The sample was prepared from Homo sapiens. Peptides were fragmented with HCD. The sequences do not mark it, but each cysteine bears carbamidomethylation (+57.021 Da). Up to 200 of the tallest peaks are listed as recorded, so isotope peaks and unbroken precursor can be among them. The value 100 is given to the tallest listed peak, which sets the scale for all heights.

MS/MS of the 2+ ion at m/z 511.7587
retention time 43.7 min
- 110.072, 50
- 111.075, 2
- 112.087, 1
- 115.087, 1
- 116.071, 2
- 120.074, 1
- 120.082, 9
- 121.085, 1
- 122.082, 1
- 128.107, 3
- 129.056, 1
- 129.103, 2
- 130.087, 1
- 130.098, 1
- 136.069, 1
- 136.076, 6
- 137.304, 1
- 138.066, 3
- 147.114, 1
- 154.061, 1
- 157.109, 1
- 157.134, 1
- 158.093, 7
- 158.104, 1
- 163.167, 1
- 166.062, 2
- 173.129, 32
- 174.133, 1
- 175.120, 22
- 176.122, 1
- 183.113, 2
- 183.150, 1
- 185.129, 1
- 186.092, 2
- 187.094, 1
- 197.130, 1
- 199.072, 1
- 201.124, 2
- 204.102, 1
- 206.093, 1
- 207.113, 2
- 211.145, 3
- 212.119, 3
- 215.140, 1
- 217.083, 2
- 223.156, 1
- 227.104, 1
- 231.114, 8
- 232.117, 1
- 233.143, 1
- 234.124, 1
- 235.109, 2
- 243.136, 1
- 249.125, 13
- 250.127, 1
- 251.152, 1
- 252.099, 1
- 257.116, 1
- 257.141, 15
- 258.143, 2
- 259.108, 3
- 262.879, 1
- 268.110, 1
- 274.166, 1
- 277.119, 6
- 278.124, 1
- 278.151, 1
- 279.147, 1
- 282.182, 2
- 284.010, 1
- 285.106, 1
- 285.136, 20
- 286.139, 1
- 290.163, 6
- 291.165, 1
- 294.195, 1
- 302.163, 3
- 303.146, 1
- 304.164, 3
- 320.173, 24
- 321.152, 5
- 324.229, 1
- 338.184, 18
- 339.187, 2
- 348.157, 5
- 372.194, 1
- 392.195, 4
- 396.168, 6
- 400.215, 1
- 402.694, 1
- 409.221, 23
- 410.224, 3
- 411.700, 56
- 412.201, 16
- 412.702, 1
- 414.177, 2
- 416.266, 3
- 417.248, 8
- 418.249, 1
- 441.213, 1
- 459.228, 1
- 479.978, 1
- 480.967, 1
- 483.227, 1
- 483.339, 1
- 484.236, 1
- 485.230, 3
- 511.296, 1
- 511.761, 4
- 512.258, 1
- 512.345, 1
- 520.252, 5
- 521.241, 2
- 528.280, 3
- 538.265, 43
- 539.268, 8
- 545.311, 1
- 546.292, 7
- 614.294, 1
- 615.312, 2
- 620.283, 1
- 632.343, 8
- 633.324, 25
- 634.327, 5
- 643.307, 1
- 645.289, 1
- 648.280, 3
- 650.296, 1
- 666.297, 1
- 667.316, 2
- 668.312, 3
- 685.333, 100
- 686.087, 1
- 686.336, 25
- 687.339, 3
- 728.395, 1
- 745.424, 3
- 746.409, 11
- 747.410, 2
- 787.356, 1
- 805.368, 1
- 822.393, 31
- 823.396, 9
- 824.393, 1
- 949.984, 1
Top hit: SIHFEAYR
Certainty: 99%
Formula: C47H67N13O13 | Theoretical neutral mass: 1021.4981 Da | Share of listed intensity explained: 78% | Cleavages seen: 6 of 7 | Stretches of unproven order: S1-I2
Fragment annotation:
110.072: immonium H
111.075: immonium H iso1
112.087: immonium R-17
120.082: immonium F
121.085: immonium F iso1
136.076: immonium Y
157.109: y1-18
158.093: y1-17
173.129: a2
174.133: a2 iso1
175.120: y1
176.122: y1 iso1
183.113: b2-18
201.124: b2
207.113: AY-28 internal
223.156: IH-28 internal
234.124: b4-18^2
235.109: AY internal
249.125: FE-28 internal
250.127: FE-28 internal iso1
251.152: IH internal
257.141: HF-28 internal
258.143: HF-28 internal iso1
259.108: FE-18 internal
277.119: FE internal
278.124: FE internal iso1
285.136: HF internal
286.139: HF internal iso1
320.173: b3-18
338.184: b3
339.187: b3 iso1
348.157: FEA internal
392.195: y3-17
396.168: HFE-18 internal
402.694: y6-18^2
409.221: y3
410.224: y3 iso1
411.700: y6^2
412.201: y6^2 iso1
412.702: y6^2 iso2
414.177: HFE internal
511.761: precursor^2
512.258: precursor^2 iso1
520.252: y4-18
521.241: y4-17
538.265: y4
539.268: y4 iso1
614.294: b5
667.316: b6-18
668.312: y5-17
685.333: b6
686.336: b6 iso1
687.339: b6 iso2
805.368: y6-17
822.393: y6
823.396: y6 iso1
824.393: y6 iso2